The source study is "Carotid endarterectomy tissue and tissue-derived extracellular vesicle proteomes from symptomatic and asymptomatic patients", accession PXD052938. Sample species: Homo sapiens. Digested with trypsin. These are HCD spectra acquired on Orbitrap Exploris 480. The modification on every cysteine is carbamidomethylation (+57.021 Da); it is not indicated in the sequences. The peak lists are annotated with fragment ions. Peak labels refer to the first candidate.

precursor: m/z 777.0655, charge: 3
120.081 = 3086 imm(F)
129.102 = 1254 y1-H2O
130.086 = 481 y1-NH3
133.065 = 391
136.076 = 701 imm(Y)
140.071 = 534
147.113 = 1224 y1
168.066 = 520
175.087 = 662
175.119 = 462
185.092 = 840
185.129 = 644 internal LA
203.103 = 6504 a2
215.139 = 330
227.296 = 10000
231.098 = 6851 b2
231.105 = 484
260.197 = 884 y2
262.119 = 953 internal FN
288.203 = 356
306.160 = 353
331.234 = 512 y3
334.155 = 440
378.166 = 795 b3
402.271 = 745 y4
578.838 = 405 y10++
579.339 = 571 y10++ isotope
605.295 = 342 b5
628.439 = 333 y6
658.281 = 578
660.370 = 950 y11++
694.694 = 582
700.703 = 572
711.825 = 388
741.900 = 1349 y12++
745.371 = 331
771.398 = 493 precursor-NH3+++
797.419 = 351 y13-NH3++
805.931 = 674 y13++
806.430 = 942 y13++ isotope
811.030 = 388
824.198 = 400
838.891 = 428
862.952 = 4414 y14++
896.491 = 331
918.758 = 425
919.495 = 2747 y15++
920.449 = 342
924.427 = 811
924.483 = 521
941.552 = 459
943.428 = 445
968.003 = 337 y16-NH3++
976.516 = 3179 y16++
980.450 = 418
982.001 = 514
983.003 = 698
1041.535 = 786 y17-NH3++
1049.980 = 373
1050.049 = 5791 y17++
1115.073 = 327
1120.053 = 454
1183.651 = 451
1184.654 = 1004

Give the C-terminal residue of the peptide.
It is lysine (K).

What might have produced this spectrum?
1. TEFNLNQYYQRDELLAAIK (confidence 0.99)

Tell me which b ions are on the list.
b2, b3 and b5.

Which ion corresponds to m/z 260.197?
m/z 260.197 = y2; the last 2 residues (IK), charge 1+.

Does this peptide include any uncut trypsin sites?
1: after R11.

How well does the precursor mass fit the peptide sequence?
m/z (calc) = 777.0656; error = -0.1 ppm.